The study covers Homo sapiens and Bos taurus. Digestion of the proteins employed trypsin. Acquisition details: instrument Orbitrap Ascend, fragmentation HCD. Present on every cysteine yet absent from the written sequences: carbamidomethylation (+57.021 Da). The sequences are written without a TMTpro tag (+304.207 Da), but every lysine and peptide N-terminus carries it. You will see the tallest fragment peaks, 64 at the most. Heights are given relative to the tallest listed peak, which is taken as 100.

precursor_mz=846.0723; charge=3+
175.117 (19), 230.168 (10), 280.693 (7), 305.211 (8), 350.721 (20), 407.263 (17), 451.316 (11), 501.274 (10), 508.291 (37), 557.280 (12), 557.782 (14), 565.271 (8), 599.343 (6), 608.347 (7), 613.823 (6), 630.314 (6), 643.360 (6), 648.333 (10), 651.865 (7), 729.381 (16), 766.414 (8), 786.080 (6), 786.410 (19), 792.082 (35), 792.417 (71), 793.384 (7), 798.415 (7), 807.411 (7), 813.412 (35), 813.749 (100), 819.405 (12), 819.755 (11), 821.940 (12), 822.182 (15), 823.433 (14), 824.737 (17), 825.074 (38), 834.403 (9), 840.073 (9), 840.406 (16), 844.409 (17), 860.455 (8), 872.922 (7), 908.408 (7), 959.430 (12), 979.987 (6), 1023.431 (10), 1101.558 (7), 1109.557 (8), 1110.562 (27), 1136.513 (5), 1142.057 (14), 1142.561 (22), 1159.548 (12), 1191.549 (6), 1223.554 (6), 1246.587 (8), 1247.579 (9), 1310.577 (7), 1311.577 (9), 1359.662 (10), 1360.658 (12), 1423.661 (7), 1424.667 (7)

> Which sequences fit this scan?
- VRAS[+79.9663]LSDLSSLDDVEGM[+15.9949]SVR - confident

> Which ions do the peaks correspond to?
* 175.117 = y1 +R
* 565.271 = y5
* 793.384 = y7 +VE
* 908.408 = y8 +D
* 1023.431 = y9 +D
* 1136.513 = y10 +L
* 1223.554 = y11 +S
* 1310.577 = y12 +S
* 1423.661 = y13 +L
* 280.693 = b2++ +VR
* 798.415 = b4 +AS[+79.9663]
* 557.280 = b7++ +LSD
* 613.823 = b8++ +L
* 501.274 = y5-CH4SO
* 630.314 = y6-CH4SO
* 729.381 = y7-CH4SO
* 844.409 = y8-CH4SO
* 959.430 = y9-CH4SO
* 1159.548 = y11-CH4SO
* 1246.587 = y12-CH4SO
* 1359.662 = y13-CH4SO
* 350.721 = b4-H3PO4++
* 407.263 = b5-H3PO4++
* 508.291 = b7-H3PO4++
* 608.347 = b9-H3PO4++
* 648.333 = b9-H2O++
* 651.865 = b10-H3PO4++
* 823.433 = b13-H3PO4++
* 813.412 = precursor-H3PO4+++
* 824.737 = precursor-CH4SO+++
* 840.073 = precursor-H2O+++
* 840.406 = precursor-NH3+++
* 305.211 = whole tag
* 557.782 = b7++ M+1
* 813.749 = precursor-H3PO4+++ M+1
* 825.074 = precursor-CH4SO+++ M+1
* 1311.577 = y12 M+1
* 1360.658 = y13-CH4SO M+1
* 1424.667 = y13 M+1

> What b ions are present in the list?
b2, b4, b7 and b8.

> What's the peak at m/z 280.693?
The ion b2++ gives the peak at m/z 280.693; it corresponds to the first 2 residues (VR), charge 2+.

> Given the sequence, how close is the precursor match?
From the calculated m/z, 846.0810, an error of -10.3 ppm follows.

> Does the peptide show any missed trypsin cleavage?
1: after R2.